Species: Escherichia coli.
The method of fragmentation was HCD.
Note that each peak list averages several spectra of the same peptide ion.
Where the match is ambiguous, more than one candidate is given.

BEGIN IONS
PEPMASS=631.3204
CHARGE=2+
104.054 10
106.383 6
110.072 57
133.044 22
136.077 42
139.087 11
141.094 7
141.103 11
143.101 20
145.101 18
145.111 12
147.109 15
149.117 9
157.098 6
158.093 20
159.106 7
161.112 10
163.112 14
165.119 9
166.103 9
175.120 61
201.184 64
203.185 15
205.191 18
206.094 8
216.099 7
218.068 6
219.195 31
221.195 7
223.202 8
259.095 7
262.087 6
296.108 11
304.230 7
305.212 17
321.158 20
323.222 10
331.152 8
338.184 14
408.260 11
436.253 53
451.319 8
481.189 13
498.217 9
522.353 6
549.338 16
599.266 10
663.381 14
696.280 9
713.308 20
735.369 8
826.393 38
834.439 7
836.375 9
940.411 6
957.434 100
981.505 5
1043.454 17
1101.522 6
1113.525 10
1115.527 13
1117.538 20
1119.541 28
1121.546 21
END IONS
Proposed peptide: (+304.21)-MLNTC(+57.02)YR (high, 99%)
Mods: an iTRAQ 8-plex tag on the N-terminus and carbamidomethylation on C5
Molecular formula: C46[13C]7H88N15[15N]O15S2
Calculated mass: 1260.6262 Da
Protein match: DNA-directed RNA polymerase subunit beta' (rpoC, P0A8T7)
Protein positions: 604-610
Organism: Escherichia coli
Fragment ions: 175.12: y1 | 338.18: y2 | 498.22: y3 | 599.27: y4 | 713.31: y5 | 826.39: y6 | 436.25: b1 | 549.34: b2 | 663.38: b3 | 158.09: y1-NH3 | 321.16: y2-NH3 | 481.19: y3-NH3 | 696.28: y5-NH3 | 408.26: a1 | 104.05: immonium M | 133.04: immonium C(cam) | 136.08: immonium Y | 305.21: whole tag